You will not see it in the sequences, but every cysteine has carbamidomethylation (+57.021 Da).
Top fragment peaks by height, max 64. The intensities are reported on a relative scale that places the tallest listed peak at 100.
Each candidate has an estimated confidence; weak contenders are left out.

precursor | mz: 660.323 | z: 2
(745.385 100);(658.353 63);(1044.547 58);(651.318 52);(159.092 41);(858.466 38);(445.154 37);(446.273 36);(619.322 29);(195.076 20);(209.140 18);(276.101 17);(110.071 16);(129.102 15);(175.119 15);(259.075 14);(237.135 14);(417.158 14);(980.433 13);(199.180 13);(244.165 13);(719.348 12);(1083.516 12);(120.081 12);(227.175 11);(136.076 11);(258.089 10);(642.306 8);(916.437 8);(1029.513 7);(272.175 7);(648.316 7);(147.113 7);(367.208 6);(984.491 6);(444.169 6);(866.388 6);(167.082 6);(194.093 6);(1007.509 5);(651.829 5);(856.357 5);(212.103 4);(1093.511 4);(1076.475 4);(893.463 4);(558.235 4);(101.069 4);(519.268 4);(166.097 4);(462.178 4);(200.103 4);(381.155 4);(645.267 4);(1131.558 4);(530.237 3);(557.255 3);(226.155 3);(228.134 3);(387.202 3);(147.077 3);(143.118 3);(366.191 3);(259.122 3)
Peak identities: 147.113: y1, 244.165: y2, 1083.516: y8, 237.135: b2, 1076.475: b8, 129.102: y1-H2O, 226.155: y2-H2O, 366.191: b3-H2O, 209.140: a2, 651.318: prec-H2O++, 110.071: imm H, 120.081: imm F, 136.076: imm Y, 159.092: imm W
Likeliest peptide: HVFWVDEYPK - probable, 90%
Modified residues: none; Formula: C65H86N14O16; Calculated mass: 1318.6346 Da; Explained intensity: 25%; Backbone bonds with an ion: 3 of 9; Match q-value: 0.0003; Source protein: Uncharacterized protein (SMACR_01296, A0A8S8ZXU3); Location: 655-664; Order not shown by the fragments: H1-V2, F3-Y8

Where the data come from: Sample origin: Sordaria macrospora. Conditions of this sample: strain: R19027 (wild type); genotype: wild type; genome: PRJNA391581; material: mycelium; time: 7 days; medium: BMM liquid medium; method: trypsin digestion, pH 8. The protease used was trypsin.